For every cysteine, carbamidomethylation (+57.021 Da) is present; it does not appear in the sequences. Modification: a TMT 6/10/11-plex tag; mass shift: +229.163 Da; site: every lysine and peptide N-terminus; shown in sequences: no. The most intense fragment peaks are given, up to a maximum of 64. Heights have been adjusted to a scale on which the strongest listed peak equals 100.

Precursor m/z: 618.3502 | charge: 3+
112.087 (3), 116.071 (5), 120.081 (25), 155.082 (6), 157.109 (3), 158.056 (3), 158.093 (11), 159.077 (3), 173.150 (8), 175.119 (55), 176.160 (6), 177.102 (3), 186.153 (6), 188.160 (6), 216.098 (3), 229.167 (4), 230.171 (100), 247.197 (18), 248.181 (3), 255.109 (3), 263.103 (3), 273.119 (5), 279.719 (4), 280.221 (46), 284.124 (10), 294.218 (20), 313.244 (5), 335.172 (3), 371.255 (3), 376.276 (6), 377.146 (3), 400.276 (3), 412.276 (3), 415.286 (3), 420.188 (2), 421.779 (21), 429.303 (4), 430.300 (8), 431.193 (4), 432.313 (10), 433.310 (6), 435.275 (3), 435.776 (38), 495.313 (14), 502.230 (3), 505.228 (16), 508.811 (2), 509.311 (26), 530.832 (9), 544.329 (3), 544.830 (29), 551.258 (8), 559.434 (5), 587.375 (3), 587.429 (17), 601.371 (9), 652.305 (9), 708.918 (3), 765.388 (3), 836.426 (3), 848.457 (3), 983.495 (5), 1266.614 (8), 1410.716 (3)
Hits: {"KPGEFALTGGFDR": "confident"}
Modifications: only the fixed ones | Chemical formula: C79[13C]8H135N19[15N]2O23 | Calculated monoisotopic mass: 1852.0249 Da | Precursor error: +2.1 ppm | Matched intensity: 64% | Bonds covered: 9 of 12 | Order not fixed by the main ion series: P2-G3, F11-D12
Fragment ions: 112.087 imm. R-NH3, 120.081 imm. F, 155.082 internal PG, 157.109 y1-H2O+, 158.093 y1-NH3+, 159.077 internal TG, 175.119 y1+, 216.098 internal TGG, 230.171 intact tag, 263.103 internal FD, 273.119 y2-NH3+, 284.124 internal PGE, 294.218 b1++, 371.255 b3++, 377.146 internal GGFD, 420.188 y3-NH3+, 431.193 internal PGEF, 435.776 b4++, 502.230 internal PGEFA, 509.311 b5++, 544.830 b6++, 551.258 y5+, 559.434 a1+, 587.429 b1+, 601.371 b7++, 652.305 y6+, 708.918 b10++, 765.388 y7+, 836.426 y8+, 983.495 y9+, 1266.614 y12+

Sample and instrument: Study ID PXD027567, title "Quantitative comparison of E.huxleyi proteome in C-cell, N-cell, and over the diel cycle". Sample: Emiliania huxleyi. Cleaved with trypsin. Recorded with HCD fragmentation (instrument: Q Exactive HF).